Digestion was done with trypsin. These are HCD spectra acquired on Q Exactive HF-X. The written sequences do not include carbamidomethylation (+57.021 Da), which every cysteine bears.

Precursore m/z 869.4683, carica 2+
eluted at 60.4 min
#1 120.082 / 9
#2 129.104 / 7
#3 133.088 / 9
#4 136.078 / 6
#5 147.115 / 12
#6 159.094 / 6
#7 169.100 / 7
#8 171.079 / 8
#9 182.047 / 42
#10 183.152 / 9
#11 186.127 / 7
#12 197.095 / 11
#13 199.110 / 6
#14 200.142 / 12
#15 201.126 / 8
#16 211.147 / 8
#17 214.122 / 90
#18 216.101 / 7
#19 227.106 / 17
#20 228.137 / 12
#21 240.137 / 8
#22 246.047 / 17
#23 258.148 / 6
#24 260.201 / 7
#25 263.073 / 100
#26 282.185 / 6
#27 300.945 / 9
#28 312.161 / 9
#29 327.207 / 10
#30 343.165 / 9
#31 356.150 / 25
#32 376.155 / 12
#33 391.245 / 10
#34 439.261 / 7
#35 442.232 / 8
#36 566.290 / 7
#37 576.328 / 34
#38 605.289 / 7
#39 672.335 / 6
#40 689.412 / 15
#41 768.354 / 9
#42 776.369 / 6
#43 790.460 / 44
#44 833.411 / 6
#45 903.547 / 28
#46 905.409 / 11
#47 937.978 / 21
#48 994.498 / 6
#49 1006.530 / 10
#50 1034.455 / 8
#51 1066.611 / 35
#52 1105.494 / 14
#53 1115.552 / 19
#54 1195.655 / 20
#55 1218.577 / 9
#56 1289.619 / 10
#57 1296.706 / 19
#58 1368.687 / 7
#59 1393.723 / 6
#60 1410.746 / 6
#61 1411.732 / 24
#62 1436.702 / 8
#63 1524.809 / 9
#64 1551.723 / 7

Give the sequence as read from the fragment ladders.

Converting the precursor at m/z 869.4683 (2+) to neutral mass gives 1736.922 Da.

y series from the C-terminal end, starting value H2O + H+ (19.018):
y1 147.115: +128.097 = K
y2 260.201: +113.086 = L/I
y3 391.245: +131.044 = M
y5 576.328: +185.083 = possibly A + N, or G + Q
y6 689.412: +113.084 = L/I
y7 790.460: +101.048 = T
y8 903.547: +113.087 = L/I
y9 1066.611: +163.064 = Y
y10 1195.655: +129.044 = E
y11 1296.706: +101.051 = T
y12 1411.732: +115.026 = perhaps D
y13 1524.809: +113.077 = L/I
Remaining mass between the last y ion and MH+: 213.12 = possibly G + R, or N + V

For the b series, read from the N-terminus and start from a proton (1.007):
b2 214.122: +213.115 = possibly G + R, or N + V
b3 327.207: +113.085 = L/I
b4 442.232: +115.025 = perhaps D
b6 672.335: +230.103 = possibly E + T, or M + V

From these steps alone: (213.115 Da)L(115.025 Da)TEYLTL(185.083 Da)MLK. Each L may be isoleucine.

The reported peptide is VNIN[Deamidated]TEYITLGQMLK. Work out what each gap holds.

213.115: VN, 213.111 by calculation
115.025: N[Deamidated], 115.027 by calculation
185.083: GQ, 185.080 by calculation
Total: 1736.902 Da calculated, 1736.922 Da from the precursor.

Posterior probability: 0.99
Peak assignments:
m/z 214.122: b2
m/z 790.460: y7
m/z 1066.611: y9
m/z 576.328: y5
m/z 903.547: y8
m/z 1411.732: y12
m/z 1195.655: y10
m/z 1296.706: y11
m/z 689.412: y6
m/z 147.115: y1
m/z 228.137: internal NI
m/z 200.142: internal NI-CO
m/z 197.095: b2-NH3
m/z 327.207: b3
m/z 391.245: y3
m/z 343.165: internal NIN[Deamidated]
m/z 1524.809: y13
m/z 442.232: b4
m/z 186.127: a2
m/z 129.104: y1-H2O
m/z 260.201: y2
m/z 136.078: imm Y
m/z 672.335: b6
m/z 1393.723: y12-H2O